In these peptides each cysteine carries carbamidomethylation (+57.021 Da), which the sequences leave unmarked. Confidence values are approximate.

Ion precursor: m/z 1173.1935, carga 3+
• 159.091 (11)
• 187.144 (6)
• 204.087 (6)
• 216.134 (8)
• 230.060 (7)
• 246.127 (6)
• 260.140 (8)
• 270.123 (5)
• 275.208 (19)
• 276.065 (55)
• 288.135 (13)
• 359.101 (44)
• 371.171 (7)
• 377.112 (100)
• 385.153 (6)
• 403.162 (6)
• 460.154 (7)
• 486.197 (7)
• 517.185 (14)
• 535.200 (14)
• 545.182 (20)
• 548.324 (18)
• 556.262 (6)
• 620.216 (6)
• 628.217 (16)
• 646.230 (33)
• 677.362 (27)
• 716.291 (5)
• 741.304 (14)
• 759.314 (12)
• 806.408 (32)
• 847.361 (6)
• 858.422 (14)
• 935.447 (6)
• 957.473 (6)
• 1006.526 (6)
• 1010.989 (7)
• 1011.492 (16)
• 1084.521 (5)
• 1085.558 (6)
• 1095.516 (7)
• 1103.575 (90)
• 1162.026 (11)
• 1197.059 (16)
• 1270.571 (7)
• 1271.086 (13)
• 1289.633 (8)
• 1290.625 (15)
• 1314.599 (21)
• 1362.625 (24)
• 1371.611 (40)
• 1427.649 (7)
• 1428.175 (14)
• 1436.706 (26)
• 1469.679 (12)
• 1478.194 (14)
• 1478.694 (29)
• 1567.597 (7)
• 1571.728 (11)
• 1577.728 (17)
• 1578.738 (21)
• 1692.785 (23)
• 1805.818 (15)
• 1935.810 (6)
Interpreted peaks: 275.21 is y2, 548.32 is y4, 677.36 is y5, 806.41 is y6, 1006.53 is y8, 1103.58 is y9, 1289.63 is y11, 1577.73 is y13, 1805.82 is y15, 1010.99 is y17²⁺, 1197.06 is y21²⁺, 1270.57 is y22²⁺, 1427.65 is y25²⁺, 1478.19 is y26²⁺, 276.07 is b2, 377.11 is b3, 1085.56 is y9-H2O, 1095.52 is y19-NH3²⁺, 1362.63 is y24-NH3²⁺, 1469.68 is y26-NH3²⁺, 359.10 is b3-H2O, 545.18 is b4-H2O, 646.23 is b5-H2O, 759.31 is b6-H2O, 1567.60 is b14-NH3, 216.13 is int. SK, 260.14 is int. TW-CO, 270.12 is int. TW-H2O, 288.14 is int. TW, 385.15 is int. DTW-H2O, 403.16 is int. DTW, 556.26 is int. PTVEE, 716.29 is int. PTVEEC, 159.09 is Imm-W, 1011.49 is y17²⁺ iso1, 1478.69 is y26²⁺ iso1, 1578.74 is y13 iso1
Potential peptides:
1) CDTWTINSFADGESKIDCQDAPTVEECIKK - 0.99
Modified residues: only the fixed ones; Monoisotopic mass: 3516.5483 Da; Error: +2.9 ppm; Matched intensity: 69%; Bonds covered: 16 of 29; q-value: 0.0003; Neutral mass: 3516.559 Da; Order taken from the database: C1-D2, I6-S8, A10-E13, S14-K15, I16-D17, C18-Q19, D20-A21, T23-V24, C27-I28

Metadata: Derived from Salmo salar. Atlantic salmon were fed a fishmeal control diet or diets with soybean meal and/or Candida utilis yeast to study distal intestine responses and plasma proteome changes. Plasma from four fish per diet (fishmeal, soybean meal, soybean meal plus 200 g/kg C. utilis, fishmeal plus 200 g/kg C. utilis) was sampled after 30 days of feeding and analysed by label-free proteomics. Enzymatic digestion was performed using trypsin. Note that the instrument was Q Exactive.